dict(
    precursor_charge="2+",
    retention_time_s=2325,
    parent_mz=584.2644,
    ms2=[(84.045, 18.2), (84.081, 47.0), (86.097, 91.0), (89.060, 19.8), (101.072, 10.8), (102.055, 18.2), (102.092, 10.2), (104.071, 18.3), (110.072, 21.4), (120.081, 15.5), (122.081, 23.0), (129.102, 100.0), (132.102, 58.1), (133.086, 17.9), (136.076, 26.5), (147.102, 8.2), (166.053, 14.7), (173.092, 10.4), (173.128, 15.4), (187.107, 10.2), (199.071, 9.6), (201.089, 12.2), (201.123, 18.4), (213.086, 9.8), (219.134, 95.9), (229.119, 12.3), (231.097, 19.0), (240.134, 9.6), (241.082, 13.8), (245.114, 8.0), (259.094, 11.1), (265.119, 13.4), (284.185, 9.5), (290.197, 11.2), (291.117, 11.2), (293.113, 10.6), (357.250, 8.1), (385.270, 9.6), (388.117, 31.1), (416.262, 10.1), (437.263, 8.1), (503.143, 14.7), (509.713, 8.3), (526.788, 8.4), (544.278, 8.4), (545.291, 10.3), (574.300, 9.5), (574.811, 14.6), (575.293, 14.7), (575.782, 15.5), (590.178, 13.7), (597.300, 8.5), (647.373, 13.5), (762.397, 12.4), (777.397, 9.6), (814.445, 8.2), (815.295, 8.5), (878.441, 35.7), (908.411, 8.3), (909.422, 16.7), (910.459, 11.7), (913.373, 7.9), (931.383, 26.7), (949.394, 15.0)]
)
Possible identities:
1. EEM(+15.99)DSNKVSL (confident)
Mods: oxidation on M3
Precursor error: +1.5 ppm
Share of listed intensity explained: 44%
Protein match: HEAT repeat-containing protein 1 (HEATR1, Q9H583)
Residues: 411-420
Taxon: Homo sapiens
Neutral mass: 1166.514 Da
Peaks accounted for:
mz,ion
219.134,y2
86.097,imm. L/I
132.102,y1
84.081,imm. K-NH3
388.117,b3-H2O
931.383,b8-H2O
231.097,a2
201.123,y2-H2O
84.045,imm. E-H2O
102.055,a1
949.394,b8
503.143,b4-H2O
241.082,b2-H2O
590.178,b5-H2O
647.373,y6
762.397,y7
259.094,b2
509.713,b9-H2O(2+)

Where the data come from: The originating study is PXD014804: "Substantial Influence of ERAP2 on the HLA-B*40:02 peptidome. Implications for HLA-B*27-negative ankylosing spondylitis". The sample originates from Homo sapiens. Recorded for this sample: strain: HMy2.C1R transfected with HLA-B*40:02; material: B lymphoblastoid cells; extract: HLA class I-bound peptides (W6/32 immunoaffinity, acid elution). Protease treatment was omitted before the peptides were measured. Which instrument and fragmentation? Q Exactive and HCD.